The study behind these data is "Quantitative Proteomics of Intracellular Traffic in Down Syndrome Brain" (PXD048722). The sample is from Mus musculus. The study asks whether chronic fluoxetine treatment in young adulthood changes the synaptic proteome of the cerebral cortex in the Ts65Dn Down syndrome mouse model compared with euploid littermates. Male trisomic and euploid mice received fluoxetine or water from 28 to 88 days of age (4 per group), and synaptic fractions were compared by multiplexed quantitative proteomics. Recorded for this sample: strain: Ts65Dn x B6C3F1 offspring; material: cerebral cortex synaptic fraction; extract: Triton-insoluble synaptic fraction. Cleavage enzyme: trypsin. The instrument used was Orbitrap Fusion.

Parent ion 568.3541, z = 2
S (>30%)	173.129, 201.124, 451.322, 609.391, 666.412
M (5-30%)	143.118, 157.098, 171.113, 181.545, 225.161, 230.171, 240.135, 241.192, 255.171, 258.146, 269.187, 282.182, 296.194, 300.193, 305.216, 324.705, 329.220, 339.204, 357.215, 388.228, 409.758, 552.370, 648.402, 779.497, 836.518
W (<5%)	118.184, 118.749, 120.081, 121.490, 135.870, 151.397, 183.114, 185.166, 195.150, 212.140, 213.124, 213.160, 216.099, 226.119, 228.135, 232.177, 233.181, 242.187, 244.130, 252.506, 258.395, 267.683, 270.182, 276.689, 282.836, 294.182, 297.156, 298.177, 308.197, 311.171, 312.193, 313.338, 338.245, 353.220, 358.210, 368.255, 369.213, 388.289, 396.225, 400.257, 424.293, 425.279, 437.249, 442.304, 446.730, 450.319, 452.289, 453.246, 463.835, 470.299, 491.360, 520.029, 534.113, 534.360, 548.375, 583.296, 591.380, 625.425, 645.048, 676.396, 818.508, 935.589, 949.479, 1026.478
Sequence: SLVGLGGTK(tmtpro) (firm, 99%)
Formula: C44[13C]7H91N11[15N]2O15; Monoisotopic mass: 1134.6933 Da; Source protein: Keratin, type II cytoskeletal 2 epidermal (KRT2, P35908); Residues: 62-70; Organism: Homo sapiens; Order not fixed by the main ion series: S1-L2
Marked peaks: [(143.118, "GL-CO internal"), (157.098, "VG internal"), (171.113, "GL internal"), (173.129, "a2"), (183.114, "b2-H2O"), (185.166, "LV-CO internal"), (201.124, "b2"), (213.160, "LV internal"), (216.099, "GGT internal"), (228.135, "GLG internal"), (270.182, "LVG internal"), (282.182, "b3-H2O"), (300.193, "b3"), (305.216, "cleaved tag"), (324.705, "y4-H2O++"), (329.220, "a4"), (339.204, "b4-H2O"), (357.215, "b4"), (409.758, "y6-H2O++"), (442.304, "a5"), (451.322, "y1"), (452.289, "b5-H2O"), (470.299, "b5"), (534.360, "y2-H2O"), (552.370, "y2"), (591.380, "y3-H2O"), (609.391, "y3"), (648.402, "y4-H2O"), (666.412, "y4"), (779.497, "y5"), (818.508, "y6-H2O"), (836.518, "y6"), (935.589, "y7")]